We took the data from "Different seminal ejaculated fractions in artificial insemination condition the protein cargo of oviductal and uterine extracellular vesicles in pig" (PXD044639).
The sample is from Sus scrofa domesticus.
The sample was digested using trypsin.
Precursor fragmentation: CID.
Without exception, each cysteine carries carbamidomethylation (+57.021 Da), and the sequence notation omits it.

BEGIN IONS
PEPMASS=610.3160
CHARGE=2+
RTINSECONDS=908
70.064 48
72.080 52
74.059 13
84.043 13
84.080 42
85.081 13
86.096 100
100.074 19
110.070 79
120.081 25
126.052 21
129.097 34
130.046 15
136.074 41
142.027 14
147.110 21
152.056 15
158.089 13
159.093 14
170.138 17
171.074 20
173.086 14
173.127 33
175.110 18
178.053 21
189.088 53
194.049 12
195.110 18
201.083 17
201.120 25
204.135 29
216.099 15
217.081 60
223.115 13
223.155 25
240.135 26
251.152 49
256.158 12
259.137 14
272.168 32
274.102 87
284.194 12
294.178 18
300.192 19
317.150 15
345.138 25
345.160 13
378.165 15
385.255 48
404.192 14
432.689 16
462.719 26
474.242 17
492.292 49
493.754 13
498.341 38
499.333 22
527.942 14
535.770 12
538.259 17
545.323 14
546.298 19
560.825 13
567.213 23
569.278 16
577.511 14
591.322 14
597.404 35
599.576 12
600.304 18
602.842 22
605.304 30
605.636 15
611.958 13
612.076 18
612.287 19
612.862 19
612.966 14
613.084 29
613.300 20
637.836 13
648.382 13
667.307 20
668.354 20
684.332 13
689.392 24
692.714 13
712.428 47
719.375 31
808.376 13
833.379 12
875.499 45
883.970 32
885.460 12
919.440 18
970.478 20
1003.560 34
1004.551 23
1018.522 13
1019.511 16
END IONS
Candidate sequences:
1. SEGAYDVILPR [99%]
Mods: none
Formula: C54H86N14O18
Monoisotopic mass: 1218.6245 Da
Mass error: -5.7 ppm
Intensity explained: 33%
Bonds covered: 8 of 10
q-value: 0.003
Peptide ends: one end was not made by the enzyme
Order taken from the database: S1-E2, P10-R11
Labelled peaks: [(272.168, "y2"), (385.255, "y3"), (498.341, "y4"), (597.404, "y5"), (712.428, "y6"), (875.499, "y7"), (1003.560, "y9"), (217.081, "b2"), (274.102, "b3"), (345.138, "b4"), (158.089, "y1-17"), (189.088, "a2"), (378.165, "YDV internal"), (70.064, "P immonium"), (72.080, "V immonium"), (84.043, "E-18 immonium"), (86.096, "L/I immonium"), (136.074, "Y immonium")]